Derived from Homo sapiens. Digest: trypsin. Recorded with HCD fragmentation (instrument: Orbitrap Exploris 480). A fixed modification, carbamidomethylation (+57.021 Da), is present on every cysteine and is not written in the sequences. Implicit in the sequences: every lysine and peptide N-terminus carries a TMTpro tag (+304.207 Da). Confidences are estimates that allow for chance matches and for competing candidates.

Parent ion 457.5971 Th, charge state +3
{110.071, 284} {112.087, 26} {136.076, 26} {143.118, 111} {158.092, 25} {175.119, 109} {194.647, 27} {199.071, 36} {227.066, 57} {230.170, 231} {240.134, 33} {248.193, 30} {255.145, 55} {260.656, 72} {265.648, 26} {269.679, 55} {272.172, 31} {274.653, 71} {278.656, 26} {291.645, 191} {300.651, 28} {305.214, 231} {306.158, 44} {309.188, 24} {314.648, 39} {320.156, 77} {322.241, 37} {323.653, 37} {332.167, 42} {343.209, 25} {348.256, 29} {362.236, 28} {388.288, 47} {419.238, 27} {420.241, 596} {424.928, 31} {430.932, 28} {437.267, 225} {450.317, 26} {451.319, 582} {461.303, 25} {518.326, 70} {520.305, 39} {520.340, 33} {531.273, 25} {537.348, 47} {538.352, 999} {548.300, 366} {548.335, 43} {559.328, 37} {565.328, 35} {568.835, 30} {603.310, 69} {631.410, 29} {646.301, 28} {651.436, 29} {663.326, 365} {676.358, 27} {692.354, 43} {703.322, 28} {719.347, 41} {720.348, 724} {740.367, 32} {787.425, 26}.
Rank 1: NEDGLSK
Confidence: 60%
Also possible: NEDGSLK (prob. 15%); anything else (prob. 25%)
The order of two neighbouring residues is in doubt.
Peak identities (first sequence):
y2 2+ 269.68
intact tag 305.21
y1 451.32
a2 520.31
y2-H2O 520.34
b2-NH3 531.27
y2 538.35
b2 548.30
b3-NH3 646.30
y3 651.44
b3 663.33
a4 692.35
b4-NH3 703.32
b4 720.35